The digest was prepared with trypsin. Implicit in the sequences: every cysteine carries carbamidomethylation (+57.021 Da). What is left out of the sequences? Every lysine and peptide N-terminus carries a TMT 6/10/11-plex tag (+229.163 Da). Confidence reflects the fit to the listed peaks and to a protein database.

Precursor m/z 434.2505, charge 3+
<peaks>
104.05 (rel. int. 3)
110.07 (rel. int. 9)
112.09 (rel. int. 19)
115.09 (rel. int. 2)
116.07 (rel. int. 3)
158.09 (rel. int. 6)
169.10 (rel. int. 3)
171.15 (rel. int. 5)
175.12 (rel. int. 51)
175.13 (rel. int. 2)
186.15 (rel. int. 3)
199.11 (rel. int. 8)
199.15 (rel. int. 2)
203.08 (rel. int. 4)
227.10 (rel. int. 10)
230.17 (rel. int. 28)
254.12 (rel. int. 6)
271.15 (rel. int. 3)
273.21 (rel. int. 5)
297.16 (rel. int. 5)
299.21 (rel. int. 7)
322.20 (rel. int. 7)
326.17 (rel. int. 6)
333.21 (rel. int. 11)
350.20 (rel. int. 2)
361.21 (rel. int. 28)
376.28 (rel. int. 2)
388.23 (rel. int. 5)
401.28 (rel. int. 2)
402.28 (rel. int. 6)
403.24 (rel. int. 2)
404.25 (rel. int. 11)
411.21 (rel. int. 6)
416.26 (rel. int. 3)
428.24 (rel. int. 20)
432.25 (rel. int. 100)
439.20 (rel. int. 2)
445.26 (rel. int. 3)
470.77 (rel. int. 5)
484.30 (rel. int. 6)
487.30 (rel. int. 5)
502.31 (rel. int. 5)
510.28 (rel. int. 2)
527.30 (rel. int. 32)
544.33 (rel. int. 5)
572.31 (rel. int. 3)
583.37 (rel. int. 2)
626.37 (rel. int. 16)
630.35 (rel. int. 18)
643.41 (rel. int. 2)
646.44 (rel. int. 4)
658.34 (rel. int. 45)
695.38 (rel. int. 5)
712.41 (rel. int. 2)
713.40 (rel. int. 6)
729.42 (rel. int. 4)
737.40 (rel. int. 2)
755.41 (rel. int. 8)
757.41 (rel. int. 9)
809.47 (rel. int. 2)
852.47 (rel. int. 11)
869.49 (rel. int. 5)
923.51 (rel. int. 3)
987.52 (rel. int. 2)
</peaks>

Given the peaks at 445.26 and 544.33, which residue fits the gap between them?
The spacing of 99.07 matches valine (V), whose residue mass is 99.07.

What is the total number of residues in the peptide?
9 residues long.

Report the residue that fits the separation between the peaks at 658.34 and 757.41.
A residue mass of 99.07, that of valine (V), matches the observed gap of 99.07.

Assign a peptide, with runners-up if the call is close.
MAPEVVNRR
Confidence in the match: secure, 99%

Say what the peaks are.
104.05 = imm. M, 112.09 = imm. R-NH3, 158.09 = y1-NH3+, 169.10 = internal AP, 171.15 = internal VV-CO, 175.12 = y1+, 199.11 = internal PE-CO, 199.15 = internal VV, 227.10 = internal PE, 230.17 = tag ion, 271.15 = internal NR, 322.20 = y5++, 326.17 = internal PEV, 333.21 = a1+, 361.21 = b1+, 404.25 = a2+, 428.24 = y3-NH3+, 432.25 = b2+, 445.26 = y3+, 470.77 = y8++, 527.30 = y4-NH3+, 544.33 = y4+, 626.37 = y5-NH3+, 630.35 = a4+, 658.34 = b4+, 695.38 = internal PEVVNR, 729.42 = a5+, 755.41 = y6-NH3+, 757.41 = b5+, 852.47 = y7-NH3+, 869.49 = y7+, 923.51 = y8-NH3+